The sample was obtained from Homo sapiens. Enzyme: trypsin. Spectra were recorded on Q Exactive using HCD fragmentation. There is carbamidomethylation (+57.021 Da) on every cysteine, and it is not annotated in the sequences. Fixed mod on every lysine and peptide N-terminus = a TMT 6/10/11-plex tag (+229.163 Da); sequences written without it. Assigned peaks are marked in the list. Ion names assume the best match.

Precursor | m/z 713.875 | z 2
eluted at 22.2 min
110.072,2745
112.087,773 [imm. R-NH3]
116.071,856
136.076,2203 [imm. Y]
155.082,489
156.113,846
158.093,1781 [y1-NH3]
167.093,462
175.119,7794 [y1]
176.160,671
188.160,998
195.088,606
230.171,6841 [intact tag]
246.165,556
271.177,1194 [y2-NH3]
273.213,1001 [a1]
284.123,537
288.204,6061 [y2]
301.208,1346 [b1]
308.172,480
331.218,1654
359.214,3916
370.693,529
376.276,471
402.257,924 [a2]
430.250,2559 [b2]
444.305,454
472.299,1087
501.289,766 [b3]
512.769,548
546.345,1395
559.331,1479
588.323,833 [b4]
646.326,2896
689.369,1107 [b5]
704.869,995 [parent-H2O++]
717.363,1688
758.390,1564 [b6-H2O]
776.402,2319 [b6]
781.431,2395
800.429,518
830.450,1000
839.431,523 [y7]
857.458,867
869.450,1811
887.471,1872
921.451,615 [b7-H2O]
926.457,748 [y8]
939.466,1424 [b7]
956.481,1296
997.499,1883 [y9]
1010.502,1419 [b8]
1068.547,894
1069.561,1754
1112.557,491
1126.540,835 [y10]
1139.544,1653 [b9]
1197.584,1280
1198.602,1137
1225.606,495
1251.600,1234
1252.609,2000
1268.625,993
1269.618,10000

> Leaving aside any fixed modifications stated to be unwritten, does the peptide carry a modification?
None to report.

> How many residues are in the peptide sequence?
Peptide length = 11 residues.

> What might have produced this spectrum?
AEASTSYAELR
P(correct): 0.99
Likely interfering peptide: EISPGSGPGEIR, charge 2, m/z 714.39; its peaks: b2 472.299, b3 559.331, b7 857.458, y9 869.450, y10 956.481, y11 1069.561